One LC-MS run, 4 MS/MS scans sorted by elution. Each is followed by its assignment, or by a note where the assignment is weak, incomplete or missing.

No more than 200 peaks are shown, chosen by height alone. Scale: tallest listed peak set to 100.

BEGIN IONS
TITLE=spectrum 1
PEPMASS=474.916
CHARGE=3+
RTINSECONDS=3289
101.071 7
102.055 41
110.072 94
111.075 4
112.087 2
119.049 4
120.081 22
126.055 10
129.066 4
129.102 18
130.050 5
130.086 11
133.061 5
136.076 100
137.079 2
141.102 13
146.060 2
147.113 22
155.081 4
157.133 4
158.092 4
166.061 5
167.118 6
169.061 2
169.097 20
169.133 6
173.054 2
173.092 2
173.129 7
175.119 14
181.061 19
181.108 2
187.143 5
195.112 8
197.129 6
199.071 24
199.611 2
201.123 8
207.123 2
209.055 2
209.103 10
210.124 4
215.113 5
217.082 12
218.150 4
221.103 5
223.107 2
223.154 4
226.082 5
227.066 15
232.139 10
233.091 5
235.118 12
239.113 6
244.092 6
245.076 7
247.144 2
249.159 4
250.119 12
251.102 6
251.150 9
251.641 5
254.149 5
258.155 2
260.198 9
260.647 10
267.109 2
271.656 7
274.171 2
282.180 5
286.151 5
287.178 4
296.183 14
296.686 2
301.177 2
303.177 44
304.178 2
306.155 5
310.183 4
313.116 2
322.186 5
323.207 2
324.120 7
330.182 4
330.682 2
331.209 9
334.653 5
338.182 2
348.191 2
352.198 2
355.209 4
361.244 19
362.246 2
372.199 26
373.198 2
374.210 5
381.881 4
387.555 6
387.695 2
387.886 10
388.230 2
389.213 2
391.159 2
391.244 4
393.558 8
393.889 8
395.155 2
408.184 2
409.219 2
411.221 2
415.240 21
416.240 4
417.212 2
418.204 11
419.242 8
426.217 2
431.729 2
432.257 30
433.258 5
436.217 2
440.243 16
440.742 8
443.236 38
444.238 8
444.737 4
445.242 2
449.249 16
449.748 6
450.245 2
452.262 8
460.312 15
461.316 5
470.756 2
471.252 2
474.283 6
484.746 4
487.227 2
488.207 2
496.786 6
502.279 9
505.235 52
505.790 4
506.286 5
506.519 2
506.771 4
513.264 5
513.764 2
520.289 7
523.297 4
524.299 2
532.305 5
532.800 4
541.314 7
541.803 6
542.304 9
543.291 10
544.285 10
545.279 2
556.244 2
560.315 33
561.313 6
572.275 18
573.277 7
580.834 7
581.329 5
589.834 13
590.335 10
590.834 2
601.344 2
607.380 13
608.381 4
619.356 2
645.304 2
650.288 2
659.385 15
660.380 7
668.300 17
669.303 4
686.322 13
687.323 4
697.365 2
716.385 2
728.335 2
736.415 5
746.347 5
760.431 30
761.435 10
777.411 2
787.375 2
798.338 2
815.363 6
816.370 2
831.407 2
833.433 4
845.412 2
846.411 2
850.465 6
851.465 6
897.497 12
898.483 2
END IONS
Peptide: EDPALHTVQTVGR
Confidence: 0.99
Also possible: none close
Bond coverage: 11 of 12
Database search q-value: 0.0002
Fragment annotation: 175.119 y1 +R, 232.139 y2 +G, 331.209 y3 +V, 432.257 y4 +T, 560.315 y5 +Q, 659.385 y6 +V, 760.431 y7 +T, 897.497 y8 +H, 449.249 y8²⁺, 505.790 y9²⁺ +L, 541.314 y10²⁺ +A, 589.834 y11²⁺ +P, 393.558 y11³⁺, 245.076 b2 +ED, 158.092 y1-NH3, 215.113 y2-NH3, 542.304 y5-H2O, 543.291 y5-NH3, 271.656 y5-H2O²⁺, 440.243 y8-H2O²⁺, 496.786 y9-H2O²⁺, 532.305 y10-H2O²⁺, 532.800 y10-NH3²⁺, 580.834 y11-H2O²⁺, 581.329 y11-NH3²⁺, 227.066 b2-H2O, 324.120 b3-H2O, 395.155 b4-H2O, 645.304 b6-H2O, 746.347 b7-H2O, 845.412 b8-H2O, 102.055 a1, 217.082 a2, 282.180 PAL internal, 322.186 ALH internal, 338.182 HTV internal, 352.198 LHT internal, 419.242 PALH internal, 520.289 PALHT internal, 619.356 PALHTV internal, 101.071 Q immonium, 110.072 H immonium, 112.087 R-NH3 immonium, 111.075 H immonium 13C, 393.889 y11³⁺ 13C, 433.258 y4 13C, 440.742 y8-H2O²⁺ 13C, 449.748 y8²⁺ 13C, 450.245 y8²⁺ 13C2, 561.313 y5 13C, 590.335 y11²⁺ 13C, 590.834 y11²⁺ 13C2, 761.435 y7 13C, 846.411 b8-H2O 13C

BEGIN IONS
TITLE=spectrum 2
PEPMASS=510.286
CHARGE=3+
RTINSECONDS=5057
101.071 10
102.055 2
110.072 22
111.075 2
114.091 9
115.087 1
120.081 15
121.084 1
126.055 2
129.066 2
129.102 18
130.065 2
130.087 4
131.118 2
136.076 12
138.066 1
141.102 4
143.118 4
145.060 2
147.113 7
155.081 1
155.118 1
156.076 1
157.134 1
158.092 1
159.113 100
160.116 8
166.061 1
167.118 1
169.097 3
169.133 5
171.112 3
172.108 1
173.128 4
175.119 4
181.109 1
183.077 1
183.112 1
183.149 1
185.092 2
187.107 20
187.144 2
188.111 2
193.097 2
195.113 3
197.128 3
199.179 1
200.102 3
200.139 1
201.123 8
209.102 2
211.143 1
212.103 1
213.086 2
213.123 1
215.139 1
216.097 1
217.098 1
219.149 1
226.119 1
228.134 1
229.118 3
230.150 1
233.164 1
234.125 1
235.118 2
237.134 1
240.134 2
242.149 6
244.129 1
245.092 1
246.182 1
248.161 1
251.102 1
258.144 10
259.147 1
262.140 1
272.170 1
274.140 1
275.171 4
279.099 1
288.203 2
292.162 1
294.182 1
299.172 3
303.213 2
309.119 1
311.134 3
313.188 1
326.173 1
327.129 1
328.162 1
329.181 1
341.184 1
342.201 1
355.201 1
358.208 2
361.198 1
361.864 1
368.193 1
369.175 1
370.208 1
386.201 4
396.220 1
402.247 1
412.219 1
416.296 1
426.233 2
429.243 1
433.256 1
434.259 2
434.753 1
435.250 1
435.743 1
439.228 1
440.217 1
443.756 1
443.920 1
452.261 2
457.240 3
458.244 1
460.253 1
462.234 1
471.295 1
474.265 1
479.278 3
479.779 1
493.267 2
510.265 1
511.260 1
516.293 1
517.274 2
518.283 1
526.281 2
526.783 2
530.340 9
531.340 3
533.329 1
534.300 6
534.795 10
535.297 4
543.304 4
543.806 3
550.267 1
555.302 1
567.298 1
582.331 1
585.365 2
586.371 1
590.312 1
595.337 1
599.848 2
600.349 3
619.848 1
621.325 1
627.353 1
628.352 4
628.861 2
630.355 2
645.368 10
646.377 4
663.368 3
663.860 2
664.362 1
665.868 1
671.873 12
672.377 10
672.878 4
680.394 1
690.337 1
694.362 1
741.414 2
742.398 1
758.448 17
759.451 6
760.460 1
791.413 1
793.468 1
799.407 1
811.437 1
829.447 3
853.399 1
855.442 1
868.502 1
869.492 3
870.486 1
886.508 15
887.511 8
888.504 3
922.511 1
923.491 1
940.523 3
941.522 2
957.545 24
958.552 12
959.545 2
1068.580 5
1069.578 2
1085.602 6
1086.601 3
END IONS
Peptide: SVSGLQAQLDNLRK
Confidence: 0.99
Also possible: none close
Bond coverage: 12 of 13
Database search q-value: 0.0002
Fragment annotation: 147.113 y1 +K, 303.213 y2 +R, 416.296 y3 +L, 530.340 y4 +N, 645.368 y5 +D, 758.448 y6 +L, 886.508 y7 +Q, 443.756 y7²⁺, 957.545 y8 +A, 479.278 y8²⁺, 1085.602 y9 +Q, 543.304 y9²⁺, 599.848 y10²⁺ +L, 628.352 y11²⁺ +G, 671.873 y12²⁺ +S, 187.107 b2 +SV, 274.140 b3 +S, 129.102 y1-H2O, 130.087 y1-NH3, 200.139 y3-NH3²⁺, 627.353 y5-H2O, 868.502 y7-H2O, 434.753 y7-H2O²⁺, 940.523 y8-NH3, 1068.580 y9-NH3, 534.300 y9-H2O²⁺, 534.795 y9-NH3²⁺, 619.848 y11-NH3²⁺, 663.368 y12-NH3²⁺, 169.097 b2-H2O, 426.233 b5-H2O, 159.113 a2, 143.118 GL-CO internal, 145.060 SG internal, 171.112 GL internal, 172.108 QA-CO internal, 200.102 QA internal, 201.123 LD-CO internal, 226.119 VSG-H2O internal, 228.134 NL internal, 229.118 LD internal, 240.134 SGL-H2O internal, 242.149 LQ internal, 244.129 VSG internal, 258.144 SGL internal, 299.172 GLQ internal, 313.188 LQA internal, 328.162 QAQ internal, 370.208 GLQA internal, 386.201 SGLQ internal, 101.071 Q immonium, 160.116 a2 13C, 188.111 b2 13C, 259.147 SGL internal 13C, 479.779 y8²⁺ 13C, 531.340 y4 13C, 535.297 y9-NH3²⁺ 13C, 543.806 y9²⁺ 13C, 646.377 y5 13C, 672.377 y12²⁺ 13C, 672.878 y12²⁺ 13C2, 759.451 y6 13C, 760.460 y6 13C2, 887.511 y7 13C, 941.522 y8-NH3 13C, 958.552 y8 13C, 1069.578 y9-NH3 13C, 1086.601 y9 13C

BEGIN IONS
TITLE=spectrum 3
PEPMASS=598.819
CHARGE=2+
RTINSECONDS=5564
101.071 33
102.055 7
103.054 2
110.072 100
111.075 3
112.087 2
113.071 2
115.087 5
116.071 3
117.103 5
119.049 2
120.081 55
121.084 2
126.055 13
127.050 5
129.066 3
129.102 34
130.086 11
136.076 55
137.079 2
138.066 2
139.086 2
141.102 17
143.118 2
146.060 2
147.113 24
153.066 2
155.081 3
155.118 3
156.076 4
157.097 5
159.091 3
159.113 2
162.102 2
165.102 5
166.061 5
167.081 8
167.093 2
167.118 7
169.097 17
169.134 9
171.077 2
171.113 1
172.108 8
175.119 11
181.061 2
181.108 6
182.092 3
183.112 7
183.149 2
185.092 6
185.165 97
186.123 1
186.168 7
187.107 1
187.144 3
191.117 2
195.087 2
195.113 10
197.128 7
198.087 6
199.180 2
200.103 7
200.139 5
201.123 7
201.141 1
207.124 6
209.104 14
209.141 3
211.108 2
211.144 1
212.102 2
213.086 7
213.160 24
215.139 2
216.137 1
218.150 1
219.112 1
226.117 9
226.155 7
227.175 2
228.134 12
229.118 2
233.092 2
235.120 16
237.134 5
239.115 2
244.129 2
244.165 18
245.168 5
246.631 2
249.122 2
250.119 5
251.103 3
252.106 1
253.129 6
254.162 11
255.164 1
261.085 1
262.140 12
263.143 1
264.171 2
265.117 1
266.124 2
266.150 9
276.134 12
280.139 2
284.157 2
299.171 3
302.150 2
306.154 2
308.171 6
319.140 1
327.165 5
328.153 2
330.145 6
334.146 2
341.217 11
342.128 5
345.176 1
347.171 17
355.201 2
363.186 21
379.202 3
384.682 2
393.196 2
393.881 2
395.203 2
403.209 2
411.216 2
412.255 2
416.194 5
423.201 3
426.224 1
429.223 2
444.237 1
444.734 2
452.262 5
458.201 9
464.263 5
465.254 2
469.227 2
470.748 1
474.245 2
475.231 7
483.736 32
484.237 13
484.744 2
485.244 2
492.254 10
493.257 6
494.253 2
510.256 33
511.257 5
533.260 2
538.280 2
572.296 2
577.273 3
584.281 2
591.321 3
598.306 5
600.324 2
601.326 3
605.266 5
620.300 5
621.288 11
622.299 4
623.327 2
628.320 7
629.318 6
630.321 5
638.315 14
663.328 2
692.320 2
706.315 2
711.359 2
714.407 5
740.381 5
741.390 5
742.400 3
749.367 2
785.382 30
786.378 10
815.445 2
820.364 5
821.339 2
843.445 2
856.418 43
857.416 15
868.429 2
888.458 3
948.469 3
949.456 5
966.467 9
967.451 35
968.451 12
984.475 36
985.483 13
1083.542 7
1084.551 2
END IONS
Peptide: LVEVFRM(+15.99)MR
Confidence: 0.50
Also possible: LVEVFRMM(+15.99)R 0.30
Localization is not certain.
Fragment annotation for the leading candidate: 175.119 y1 +R, 306.154 y2 +M, 984.475 y7, 1083.542 y8 +V, 213.160 b2 +LV, 966.467 y7-H2O, 967.451 y7-NH3, 483.736 y7-H2O²⁺, 533.260 y8-H2O²⁺, 185.165 a2, 102.055 E immonium, 112.087 R-NH3 immonium, 120.081 F immonium, 121.084 F immonium 13C, 186.168 a2 13C, 484.237 y7-H2O²⁺ 13C, 484.744 y7-H2O²⁺ 13C2, 968.451 y7-NH3 13C, 985.483 y7 13C, 1084.551 y8 13C

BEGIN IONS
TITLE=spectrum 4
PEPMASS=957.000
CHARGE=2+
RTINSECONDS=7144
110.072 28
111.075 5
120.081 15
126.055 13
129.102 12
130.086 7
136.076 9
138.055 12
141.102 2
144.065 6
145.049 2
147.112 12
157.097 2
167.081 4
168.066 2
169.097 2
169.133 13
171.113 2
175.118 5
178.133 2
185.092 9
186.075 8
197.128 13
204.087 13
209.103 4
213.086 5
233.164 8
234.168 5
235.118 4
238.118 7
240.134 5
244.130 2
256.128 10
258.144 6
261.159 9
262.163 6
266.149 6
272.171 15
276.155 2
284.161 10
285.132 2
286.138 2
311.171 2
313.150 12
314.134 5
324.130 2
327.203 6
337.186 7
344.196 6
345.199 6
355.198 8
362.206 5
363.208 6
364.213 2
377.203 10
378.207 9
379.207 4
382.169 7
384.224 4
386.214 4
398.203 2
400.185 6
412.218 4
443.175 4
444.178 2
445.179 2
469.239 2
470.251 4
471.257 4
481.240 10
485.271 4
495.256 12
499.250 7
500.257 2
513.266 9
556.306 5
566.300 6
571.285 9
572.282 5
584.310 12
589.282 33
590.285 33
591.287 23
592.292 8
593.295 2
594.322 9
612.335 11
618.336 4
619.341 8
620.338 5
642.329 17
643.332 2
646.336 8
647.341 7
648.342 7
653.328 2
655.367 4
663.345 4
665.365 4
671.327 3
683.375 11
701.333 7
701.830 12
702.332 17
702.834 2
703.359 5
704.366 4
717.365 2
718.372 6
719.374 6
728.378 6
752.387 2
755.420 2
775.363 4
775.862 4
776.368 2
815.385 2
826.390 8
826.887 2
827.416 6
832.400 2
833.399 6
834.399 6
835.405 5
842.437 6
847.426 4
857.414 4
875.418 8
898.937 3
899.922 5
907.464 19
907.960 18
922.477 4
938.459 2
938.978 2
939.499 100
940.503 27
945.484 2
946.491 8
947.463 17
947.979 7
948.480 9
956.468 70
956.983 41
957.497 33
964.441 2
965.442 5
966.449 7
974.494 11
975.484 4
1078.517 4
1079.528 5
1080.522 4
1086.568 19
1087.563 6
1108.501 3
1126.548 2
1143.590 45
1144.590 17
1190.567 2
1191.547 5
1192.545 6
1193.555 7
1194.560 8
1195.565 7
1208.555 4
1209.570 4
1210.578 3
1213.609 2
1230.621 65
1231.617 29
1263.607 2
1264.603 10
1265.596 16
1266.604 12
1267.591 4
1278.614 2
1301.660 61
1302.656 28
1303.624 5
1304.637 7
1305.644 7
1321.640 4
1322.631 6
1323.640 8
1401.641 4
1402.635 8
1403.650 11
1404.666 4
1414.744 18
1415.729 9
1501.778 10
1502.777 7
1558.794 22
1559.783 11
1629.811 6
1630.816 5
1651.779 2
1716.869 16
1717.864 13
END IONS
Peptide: VPSAGSLASGFPSIANANPR
Confidence: 0.99
Also possible: none close
Bond coverage: 16 of 19
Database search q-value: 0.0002
Fragment annotation: 175.118 y1 +R, 272.171 y2 +P, 386.214 y3 +N, 642.329 y6 +ANA, 755.420 y7 +I, 939.499 y9 +PS, 1086.568 y10 +F, 1143.590 y11 +G, 1230.621 y12 +S, 1301.660 y13 +A, 1414.744 y14 +L, 1501.778 y15 +S, 1558.794 y16 +G, 1716.869 y18 +SA, 907.464 y19²⁺ +P, 197.128 b2 +VP, 284.161 b3 +S, 355.198 b4 +A, 412.218 b5 +G, 499.250 b6 +S, 612.335 b7 +L, 683.375 b8 +A, 827.416 b10 +SG, 974.494 b11 +F, 922.477 y9-NH3, 266.149 b3-H2O, 337.186 b4-H2O, 481.240 b6-H2O, 594.322 b7-H2O, 665.365 b8-H2O, 752.387 b9-H2O, 169.133 a2, 327.203 a4, 384.224 a5, 471.257 a6, 946.491 a11, 157.097 PS-CO internal, 167.081 PS-H2O internal, 185.092 PS internal, 238.118 PSA-H2O internal, 240.134 GSL-H2O internal, 256.128 PSA internal, 258.144 GSL internal, 313.150 PSAG internal, 400.185 PSAGS internal, 513.266 PSAGSL internal, 120.081 F immonium, 500.257 b6 13C, 643.332 y6 13C, 907.960 y19²⁺ 13C, 940.503 y9 13C, 1087.563 y10 13C, 1144.590 y11 13C, 1231.617 y12 13C, 1302.656 y13 13C, 1502.777 y15 13C, 1717.864 y18 13C

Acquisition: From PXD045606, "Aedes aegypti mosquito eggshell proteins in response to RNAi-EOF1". The analysed material came from Aedes aegypti aegypti. Aedes aegypti females were injected with dsRNA against eggshell organizing factor 1 (EOF1) or a firefly luciferase control, then blood fed. Eggshells from mature follicles were isolated and their proteins compared by proteomics to find proteins changed by EOF1 knockdown. Experimental condition: material: eggshell from mature ovarian follicles; extract: 6 M guanidine hydrochloride extraction, gel band; time: 4 days after blood meal. The proteins were cleaved with trypsin. Instrument for these spectra: Q Exactive Plus.